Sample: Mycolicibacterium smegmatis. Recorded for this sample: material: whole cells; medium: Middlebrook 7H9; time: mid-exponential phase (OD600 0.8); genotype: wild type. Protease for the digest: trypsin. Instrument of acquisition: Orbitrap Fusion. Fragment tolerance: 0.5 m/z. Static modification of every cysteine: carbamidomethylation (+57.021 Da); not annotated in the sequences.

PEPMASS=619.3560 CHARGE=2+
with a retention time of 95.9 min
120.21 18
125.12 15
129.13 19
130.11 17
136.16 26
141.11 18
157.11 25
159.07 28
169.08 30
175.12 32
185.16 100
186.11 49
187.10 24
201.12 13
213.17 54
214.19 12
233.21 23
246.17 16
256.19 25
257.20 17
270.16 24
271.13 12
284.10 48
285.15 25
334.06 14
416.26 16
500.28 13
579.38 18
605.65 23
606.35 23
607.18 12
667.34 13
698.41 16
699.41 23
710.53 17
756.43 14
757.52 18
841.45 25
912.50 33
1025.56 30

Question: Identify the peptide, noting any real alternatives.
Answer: LVIAMMYGLVK, confident

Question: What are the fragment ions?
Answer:
246.17	y2
416.26	y4
579.38	y5
710.53	y6
841.45	y7
912.50	y8
1025.56	y9
213.17	b2
129.13	y1-H2O
185.16	a2
136.16	imm. Y